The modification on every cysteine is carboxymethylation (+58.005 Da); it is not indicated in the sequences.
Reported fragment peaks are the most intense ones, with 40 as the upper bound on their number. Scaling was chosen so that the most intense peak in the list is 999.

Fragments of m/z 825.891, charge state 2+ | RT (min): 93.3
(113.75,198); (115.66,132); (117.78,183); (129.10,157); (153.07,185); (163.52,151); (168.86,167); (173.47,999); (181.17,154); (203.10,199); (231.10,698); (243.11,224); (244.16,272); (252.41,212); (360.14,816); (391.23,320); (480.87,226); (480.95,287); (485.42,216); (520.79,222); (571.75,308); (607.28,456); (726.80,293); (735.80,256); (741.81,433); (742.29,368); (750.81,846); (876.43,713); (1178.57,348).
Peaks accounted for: y2+ +PK 244.16, y3+ +F 391.23, b2+ +TE 231.10, b3+ +E 360.14, y1-H2O+ 129.10, a2+ 203.10
Interpretation: TEEIAEEEETVFPK, 90%
PTMs: none; Elemental formula: C72H111N15O29; Share of listed intensity explained: 25%; Organism: Homo sapiens

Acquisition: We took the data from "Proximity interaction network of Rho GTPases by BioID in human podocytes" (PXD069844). Organism of origin: Homo sapiens. Experimental condition: material: immortalized podocytes, streptavidin pulldown. The peptides come from proteins digested with trypsin. Recorded on Orbitrap Fusion.